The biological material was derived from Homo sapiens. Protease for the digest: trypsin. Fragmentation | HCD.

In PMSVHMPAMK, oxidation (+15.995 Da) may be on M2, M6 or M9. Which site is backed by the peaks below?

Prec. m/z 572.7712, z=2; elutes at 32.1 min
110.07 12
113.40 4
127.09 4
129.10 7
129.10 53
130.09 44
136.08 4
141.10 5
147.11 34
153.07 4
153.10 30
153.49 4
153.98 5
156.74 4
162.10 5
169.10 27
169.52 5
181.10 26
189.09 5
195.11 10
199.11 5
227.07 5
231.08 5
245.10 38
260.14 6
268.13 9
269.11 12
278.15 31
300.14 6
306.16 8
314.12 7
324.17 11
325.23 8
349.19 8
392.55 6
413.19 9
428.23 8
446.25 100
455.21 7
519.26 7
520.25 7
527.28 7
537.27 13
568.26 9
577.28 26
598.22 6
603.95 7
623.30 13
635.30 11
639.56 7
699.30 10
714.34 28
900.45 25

Answer: M2 (PM[+15.9949]SVHMPAMK). Putting the modification on M2 matches b_2 at 245.10, y_5 at 577.28 and y_6 at 714.34; putting it on M6 does not. The ion evidence from b_2 at 245.10, y_2 at 278.15 and y_4 at 446.25 matches a modified M2 and not a modification on M9.

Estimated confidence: 99%
Peak annotations:
446.25	y_4
129.10	y_1-H2O
130.09	y_1-NH3
245.10	b_2
147.11	y_1
278.15	y_2
714.34	y_6
169.10	internal PA
181.10	b_2-CH4SO
577.28	y_5
900.45	y_8
110.07	Imm-H
269.11	internal HM
324.17	internal SVH
635.30	b_6-CH4SO
699.30	b_6
268.13	b_3-CH4SO
568.26	b_5
413.19	b_4-H2O
349.19	y_3
306.16	internal SVH-H2O
455.21	internal SVHM
314.12	b_3-H2O
260.14	y_2-H2O
300.14	internal MPA
141.10	internal PA-CO